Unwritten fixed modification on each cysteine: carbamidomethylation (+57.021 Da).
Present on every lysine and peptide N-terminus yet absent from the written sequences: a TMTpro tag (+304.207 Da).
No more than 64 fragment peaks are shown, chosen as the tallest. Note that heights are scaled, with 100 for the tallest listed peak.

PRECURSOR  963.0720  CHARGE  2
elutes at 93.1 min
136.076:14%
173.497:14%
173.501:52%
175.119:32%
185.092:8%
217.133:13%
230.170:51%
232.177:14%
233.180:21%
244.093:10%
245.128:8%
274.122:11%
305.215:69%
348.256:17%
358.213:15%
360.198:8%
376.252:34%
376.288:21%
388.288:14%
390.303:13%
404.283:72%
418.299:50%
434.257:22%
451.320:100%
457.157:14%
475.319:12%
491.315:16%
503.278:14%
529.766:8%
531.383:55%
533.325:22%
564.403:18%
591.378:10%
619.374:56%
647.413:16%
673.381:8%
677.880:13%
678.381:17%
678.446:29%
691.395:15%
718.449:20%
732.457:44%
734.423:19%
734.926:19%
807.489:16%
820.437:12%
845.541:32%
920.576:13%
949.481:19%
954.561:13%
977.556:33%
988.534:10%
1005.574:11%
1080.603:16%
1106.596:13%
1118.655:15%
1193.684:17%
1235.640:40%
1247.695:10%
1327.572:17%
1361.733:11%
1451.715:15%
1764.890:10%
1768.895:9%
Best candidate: VSQLLCLENIK (very strong)
Mods: only the fixed ones; Molecular formula: C73[13C]14H151N17[15N]4O24S; Calculated mass: 1924.1313 Da; Precursor error: -0.9 ppm; Share of listed intensity explained: 41%; Backbone bonds with an ion: 10 of 10; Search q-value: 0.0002; Residues the ladder does not order: none
Annotated peaks: 305.215: intact tag; 376.288: a1; 404.283: b1; 451.320: y1; 491.315: b2; 564.403: y2; 591.378: a3; 619.374: b3; 678.446: y3; 732.457: b4; 807.489: y4; 845.541: b5; 920.576: y5; 954.561: p-NH3++; 1005.574: b6; 1080.603: y6; 1118.655: b7; 1193.684: y7; 1247.695: b8; 1361.733: b9
Another precursor seems to contribute: AVTDEEPFLIFANR [z=2] - 175.119: y1; 360.198: y3; 475.319: b2; 691.395: b4; 820.437: b5; 949.481: b6; 977.556: y8; 1106.596: y9; 1235.640: y10; 1451.715: y12

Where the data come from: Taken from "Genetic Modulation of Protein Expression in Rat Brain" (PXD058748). The sample was taken from Rattus norvegicus. The sample: material: whole brain. Peptides were generated by digestion with trypsin. Acquisition details: instrument Orbitrap Fusion, fragmentation HCD.